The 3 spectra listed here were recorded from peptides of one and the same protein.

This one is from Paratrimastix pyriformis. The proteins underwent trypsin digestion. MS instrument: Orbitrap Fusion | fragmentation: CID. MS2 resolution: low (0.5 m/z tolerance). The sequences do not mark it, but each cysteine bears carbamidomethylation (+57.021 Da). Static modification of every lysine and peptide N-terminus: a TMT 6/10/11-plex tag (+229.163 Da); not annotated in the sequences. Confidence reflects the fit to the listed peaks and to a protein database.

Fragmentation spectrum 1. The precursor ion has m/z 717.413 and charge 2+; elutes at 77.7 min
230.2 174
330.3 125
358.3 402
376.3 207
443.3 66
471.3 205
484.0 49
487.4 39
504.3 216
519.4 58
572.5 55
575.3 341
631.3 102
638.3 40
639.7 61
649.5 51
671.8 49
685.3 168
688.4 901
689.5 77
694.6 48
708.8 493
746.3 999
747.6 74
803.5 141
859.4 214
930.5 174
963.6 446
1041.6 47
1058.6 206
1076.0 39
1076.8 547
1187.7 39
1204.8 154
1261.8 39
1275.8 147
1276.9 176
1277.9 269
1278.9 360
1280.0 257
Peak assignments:
376.3 y(1)
504.3 y(2)
575.3 y(3)
688.4 y(4)
803.5 y(5)
963.6 y(6)
1076.8 y(7)
471.3 b(2)
631.3 b(3)
746.3 b(4)
859.4 b(5)
930.5 b(6)
487.4 y(2)-NH3
1041.6 b(7)-NH3
330.3 a(1)
443.3 a(2)
358.3 b(1) or y(1)-H2O
1058.6 b(7) or y(7)-H2O
708.8 precursor-H2O++
689.5 y(4) iso1
Best hit: QICDIAQK (99%)

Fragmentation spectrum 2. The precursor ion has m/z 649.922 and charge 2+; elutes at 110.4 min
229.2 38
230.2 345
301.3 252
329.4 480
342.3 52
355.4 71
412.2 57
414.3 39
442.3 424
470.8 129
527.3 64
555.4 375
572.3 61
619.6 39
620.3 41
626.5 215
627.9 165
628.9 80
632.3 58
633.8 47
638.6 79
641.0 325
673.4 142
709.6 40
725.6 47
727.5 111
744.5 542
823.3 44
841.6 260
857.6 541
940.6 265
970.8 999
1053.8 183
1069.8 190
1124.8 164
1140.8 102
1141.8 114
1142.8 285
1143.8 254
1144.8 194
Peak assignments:
572.3 y(5)
673.4 y(6)
744.5 y(7)
857.6 y(8)
970.8 y(9)
329.4 b(1)
442.3 b(2)
555.4 b(3)
626.5 b(4)
727.5 b(5)
841.6 b(6)
940.6 b(7)
1053.8 b(8)
1124.8 b(9)
229.2 y(2)-NH3
342.3 y(3)-NH3
709.6 b(5)-H2O
301.3 a(1)
414.3 a(2)
641.0 precursor-H2O++
Best hit: VLIATNVLAR (99%)

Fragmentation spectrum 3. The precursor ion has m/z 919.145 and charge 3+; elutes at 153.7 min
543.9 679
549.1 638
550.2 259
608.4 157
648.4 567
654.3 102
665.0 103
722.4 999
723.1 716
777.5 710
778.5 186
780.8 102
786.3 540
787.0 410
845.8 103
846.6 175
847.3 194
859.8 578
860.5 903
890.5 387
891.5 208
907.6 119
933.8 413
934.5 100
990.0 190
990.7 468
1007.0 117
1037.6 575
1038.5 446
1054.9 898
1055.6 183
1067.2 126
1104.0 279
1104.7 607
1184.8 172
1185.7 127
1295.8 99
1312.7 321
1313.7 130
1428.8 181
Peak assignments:
549.1 y(4)
648.4 y(5)
777.5 y(6)
890.5 y(7)
1037.6 y(8)
1184.8 y(9)
1312.7 y(10)
543.9 b(7)++
608.4 b(8)++
665.0 b(9)++
722.4 b(10)++
786.3 b(11)++
859.8 b(12)++
933.8 b(13)++
990.0 b(14)++
1054.9 b(15)++
1104.0 b(16)++
550.2 y(4) iso1
778.5 y(6) iso1
891.5 y(7) iso1
1038.5 y(8) iso1
1313.7 y(10) iso1
Best hit: REELTLDEIDQFFIEVPNYR (99%)

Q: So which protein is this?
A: RNA helicase (PAPYR_8073, A0ABQ8UBL3).

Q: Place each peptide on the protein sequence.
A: QICDIAQK (107-114), REELTLDEIDQFFIEVPNYR (235-254), VLIATNVLAR (322-331).

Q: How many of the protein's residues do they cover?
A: Out of 824 residues, 38; that is 5%.